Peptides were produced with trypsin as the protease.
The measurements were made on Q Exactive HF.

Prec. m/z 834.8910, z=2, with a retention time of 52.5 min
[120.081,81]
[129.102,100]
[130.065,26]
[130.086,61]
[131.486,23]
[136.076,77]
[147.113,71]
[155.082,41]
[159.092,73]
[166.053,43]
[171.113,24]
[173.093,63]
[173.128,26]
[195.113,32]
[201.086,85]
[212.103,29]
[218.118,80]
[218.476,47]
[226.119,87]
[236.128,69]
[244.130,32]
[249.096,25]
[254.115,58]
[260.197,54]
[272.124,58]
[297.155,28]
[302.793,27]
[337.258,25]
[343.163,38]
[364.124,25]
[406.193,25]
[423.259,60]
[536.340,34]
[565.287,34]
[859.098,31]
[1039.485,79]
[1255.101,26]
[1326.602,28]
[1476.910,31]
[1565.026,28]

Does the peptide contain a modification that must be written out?
No.

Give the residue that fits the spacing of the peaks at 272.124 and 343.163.
It works out to 71.039, which fits alanine (A) (residue mass 71.037).

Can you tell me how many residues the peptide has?
Residues: 15.

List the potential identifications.
EAAATWGDSDELYLK
Confidence: 99%

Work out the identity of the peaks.
129.102	y1-H2O
201.086	b2
1039.485	y9
136.076	imm. Y
159.092	imm. W
147.113	y1
173.093	a2
130.086	y1-NH3
423.259	y3
272.124	b3
254.115	b3-H2O
260.197	y2
343.163	b4
536.340	y4
244.130	a3
1326.602	y11
406.193	ELY internal

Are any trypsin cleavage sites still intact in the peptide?
None were missed.